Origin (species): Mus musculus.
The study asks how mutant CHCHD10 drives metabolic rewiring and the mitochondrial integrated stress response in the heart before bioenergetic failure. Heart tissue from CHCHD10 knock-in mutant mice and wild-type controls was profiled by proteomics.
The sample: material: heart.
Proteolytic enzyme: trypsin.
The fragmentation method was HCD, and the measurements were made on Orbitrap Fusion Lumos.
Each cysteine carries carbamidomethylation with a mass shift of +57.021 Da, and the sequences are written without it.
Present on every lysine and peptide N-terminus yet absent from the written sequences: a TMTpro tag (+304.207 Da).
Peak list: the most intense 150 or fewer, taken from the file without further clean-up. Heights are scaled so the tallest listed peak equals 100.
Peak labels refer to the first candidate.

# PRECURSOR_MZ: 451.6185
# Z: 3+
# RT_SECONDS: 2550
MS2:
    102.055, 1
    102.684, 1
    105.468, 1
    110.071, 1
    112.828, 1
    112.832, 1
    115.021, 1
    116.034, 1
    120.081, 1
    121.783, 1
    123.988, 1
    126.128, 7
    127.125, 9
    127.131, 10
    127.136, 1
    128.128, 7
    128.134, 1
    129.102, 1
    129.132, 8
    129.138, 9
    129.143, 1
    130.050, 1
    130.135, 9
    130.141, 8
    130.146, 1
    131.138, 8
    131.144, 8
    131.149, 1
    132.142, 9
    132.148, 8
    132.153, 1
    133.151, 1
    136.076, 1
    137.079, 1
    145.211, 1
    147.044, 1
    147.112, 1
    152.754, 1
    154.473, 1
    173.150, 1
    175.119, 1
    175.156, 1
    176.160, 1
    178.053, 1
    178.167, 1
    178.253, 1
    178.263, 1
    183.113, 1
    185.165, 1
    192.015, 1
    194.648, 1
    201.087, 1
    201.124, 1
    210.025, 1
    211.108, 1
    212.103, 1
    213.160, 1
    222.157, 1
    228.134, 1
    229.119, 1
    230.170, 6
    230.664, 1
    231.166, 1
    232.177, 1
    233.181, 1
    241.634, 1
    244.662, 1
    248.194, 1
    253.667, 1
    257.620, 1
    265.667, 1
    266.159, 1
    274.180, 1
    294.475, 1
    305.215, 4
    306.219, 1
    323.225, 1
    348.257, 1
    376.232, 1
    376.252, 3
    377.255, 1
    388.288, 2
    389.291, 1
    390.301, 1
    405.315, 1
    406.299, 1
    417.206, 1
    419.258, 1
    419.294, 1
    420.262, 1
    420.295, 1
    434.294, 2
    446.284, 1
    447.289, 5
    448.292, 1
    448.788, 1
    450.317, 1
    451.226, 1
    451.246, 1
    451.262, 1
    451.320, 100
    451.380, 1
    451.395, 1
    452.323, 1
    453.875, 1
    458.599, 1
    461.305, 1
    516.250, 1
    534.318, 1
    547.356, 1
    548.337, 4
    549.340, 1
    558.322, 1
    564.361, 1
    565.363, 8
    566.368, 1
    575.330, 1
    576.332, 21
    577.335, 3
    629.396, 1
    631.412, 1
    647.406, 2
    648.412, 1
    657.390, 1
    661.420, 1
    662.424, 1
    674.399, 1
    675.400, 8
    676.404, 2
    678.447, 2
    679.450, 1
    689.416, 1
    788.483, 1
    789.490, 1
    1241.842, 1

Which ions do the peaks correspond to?
y2 +NK = 565.363; y3 +L = 678.447; b1 +A = 376.252; b2 +A = 447.289; b3 +E = 576.332; b4 +V = 675.400; b5 +L = 788.483; y1-NH3 = 434.294; y2-H2O = 547.356; y3-NH3 = 661.420; b3-H2O = 558.322; b4-H2O = 657.390; a1 = 348.257; a2 = 419.294; a3 = 548.337; a4 = 647.406; internal-VL-CO = 185.165; internal-AE = 201.087; internal-EV-CO = 201.124; internal-EV-H2O = 211.108; internal-VL = 213.160; internal-LN = 228.134; internal-EV = 229.119; immonium E = 102.055; cleaved tag = 305.215; tag reporter = 126.128; tag reporter = 127.125; tag reporter = 127.131; tag reporter = 127.136; tag reporter = 128.128; tag reporter = 128.134; tag reporter = 129.132; tag reporter = 129.138; tag reporter = 129.143; tag reporter = 130.135; tag reporter = 130.141; tag reporter = 130.146; tag reporter = 131.138; tag reporter = 131.144; tag reporter = 131.149; tag reporter = 132.142; tag reporter = 132.148; tag reporter = 132.153; tag reporter = 133.151; cleaved tag isotope = 306.219; b1 isotope = 377.255; a2 isotope = 420.295; b2 isotope = 448.292; a3 isotope = 549.340; y2 isotope = 566.368; b3 isotope = 577.335; a4 isotope = 648.412; y3-NH3 isotope = 662.424; b4 isotope = 676.404; y3 isotope = 679.450; b5 isotope = 789.490

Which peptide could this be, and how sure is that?
AAEVLNK (prob. 95%)

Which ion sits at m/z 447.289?
m/z 447.289 corresponds to b2, i.e. the first 2 residues (AA), charge 1+.

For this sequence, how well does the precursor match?
Theoretical m/z = 451.6180, thus error = +1.2 ppm.

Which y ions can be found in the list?
y2 and y3.